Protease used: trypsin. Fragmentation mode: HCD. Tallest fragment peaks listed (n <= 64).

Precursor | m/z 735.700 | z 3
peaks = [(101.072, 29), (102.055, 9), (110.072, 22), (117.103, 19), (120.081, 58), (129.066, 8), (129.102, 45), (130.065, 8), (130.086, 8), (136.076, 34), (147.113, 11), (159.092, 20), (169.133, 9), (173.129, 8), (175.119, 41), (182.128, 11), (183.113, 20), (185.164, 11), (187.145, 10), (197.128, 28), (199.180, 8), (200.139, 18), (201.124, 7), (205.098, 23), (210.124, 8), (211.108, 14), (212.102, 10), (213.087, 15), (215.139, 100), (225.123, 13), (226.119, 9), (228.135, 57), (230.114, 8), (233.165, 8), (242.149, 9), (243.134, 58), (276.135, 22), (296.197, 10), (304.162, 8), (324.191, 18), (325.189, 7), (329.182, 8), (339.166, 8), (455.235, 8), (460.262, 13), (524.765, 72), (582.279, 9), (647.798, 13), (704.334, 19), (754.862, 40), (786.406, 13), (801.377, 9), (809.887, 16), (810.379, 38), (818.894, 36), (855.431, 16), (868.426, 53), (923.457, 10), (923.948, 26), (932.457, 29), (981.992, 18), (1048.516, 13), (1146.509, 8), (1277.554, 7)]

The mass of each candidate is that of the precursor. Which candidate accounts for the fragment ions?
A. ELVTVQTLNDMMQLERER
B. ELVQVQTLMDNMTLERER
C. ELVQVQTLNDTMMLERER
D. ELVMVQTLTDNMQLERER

The answer is ELVQVQTLMDNMTLERER, option B.

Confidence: probable, 90%
Explained peaks: 175.119 y1, 304.162 y2, 460.262 y3, 1048.516 y8, 524.765 y8++, 582.279 y9++, 647.798 y10++, 704.334 y11++, 754.862 y12++, 818.894 y13++, 868.426 y14++, 932.457 y15++, 981.992 y16++, 243.134 b2, 786.406 y6-NH3, 1277.554 y10-NH3, 809.887 y13-H2O++, 810.379 y13-NH3++, 923.457 y15-H2O++, 923.948 y15-NH3++, 225.123 b2-H2O, 324.191 b3-H2O, 102.055 a1, 215.139 a2, 200.139 int VQ-CO, 212.102 int QT-H2O, 228.135 int VQ, 230.114 int QT, 329.182 int VQT, 101.072 imm. Q